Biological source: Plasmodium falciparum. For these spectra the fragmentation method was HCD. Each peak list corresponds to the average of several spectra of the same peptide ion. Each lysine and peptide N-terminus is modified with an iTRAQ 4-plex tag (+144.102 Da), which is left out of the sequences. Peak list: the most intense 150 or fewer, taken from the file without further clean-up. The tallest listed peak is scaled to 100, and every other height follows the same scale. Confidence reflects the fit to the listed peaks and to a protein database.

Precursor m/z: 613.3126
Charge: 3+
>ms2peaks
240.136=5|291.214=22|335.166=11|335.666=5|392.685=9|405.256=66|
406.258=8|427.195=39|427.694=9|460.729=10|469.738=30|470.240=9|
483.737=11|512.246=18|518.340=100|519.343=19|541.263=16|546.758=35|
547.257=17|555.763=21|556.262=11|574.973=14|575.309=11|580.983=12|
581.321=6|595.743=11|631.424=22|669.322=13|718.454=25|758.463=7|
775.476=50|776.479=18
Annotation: y1 = 291.214, y2 = 405.256, y3 = 518.340, y4 = 631.424, y5 = 718.454, y6 = 775.476, b3 = 541.263, b4 = 669.322, b4++ = 335.166, b9-NH3++ = 595.743, b4++ 13C = 335.666, y2 13C = 406.258, y3 13C = 519.343, y6 13C = 776.479
Best match: MHQQNS(ph)LGSILNK
Posterior probability: 0.99
Modifications: phosphorylation on S6; Elemental formula: C69[13C]6H129N22[15N]2O25PS; Theoretical neutral mass: 1836.9161 Da; Cleavages seen: 8 of 12; Order taken from the database: M1-Q3, N5-L7